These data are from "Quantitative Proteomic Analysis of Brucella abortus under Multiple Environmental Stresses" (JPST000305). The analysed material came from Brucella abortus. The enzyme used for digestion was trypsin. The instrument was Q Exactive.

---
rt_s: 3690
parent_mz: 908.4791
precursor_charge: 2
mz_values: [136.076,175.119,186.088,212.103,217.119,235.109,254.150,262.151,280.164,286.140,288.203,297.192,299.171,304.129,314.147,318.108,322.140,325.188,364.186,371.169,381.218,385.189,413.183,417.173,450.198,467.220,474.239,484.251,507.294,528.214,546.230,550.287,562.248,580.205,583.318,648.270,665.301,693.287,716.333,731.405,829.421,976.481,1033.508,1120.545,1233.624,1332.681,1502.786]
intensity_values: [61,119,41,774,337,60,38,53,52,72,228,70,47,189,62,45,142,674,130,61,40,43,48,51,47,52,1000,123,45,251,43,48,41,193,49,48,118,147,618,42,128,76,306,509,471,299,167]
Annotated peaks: 175.119 [y1]; 262.151 [y2]; 716.333 [y6]; 829.421 [y7]; 976.481 [y8]; 1033.508 [y9]; 1120.545 [y10]; 1233.624 [y11]; 1332.681 [y12]; 1502.786 [y14]; 186.088 [b2]; 314.147 [b3]; 371.169 [b4]; 484.251 [b5]; 583.318 [b6]; 467.220 [b5-NH3]; 299.171 [internal QGL]; 325.188 [internal IPN]
Interpretation: NAQGLVLSGFIPNNESR
Conf.: 0.90
Also possible: none found
PTMs: none
Formula: C78H126N24O26
Theoretical neutral mass: 1814.9275 Da
Protein's organism: Brucella abortus
Residues whose order the peaks leave open: N1-A2, P12-E15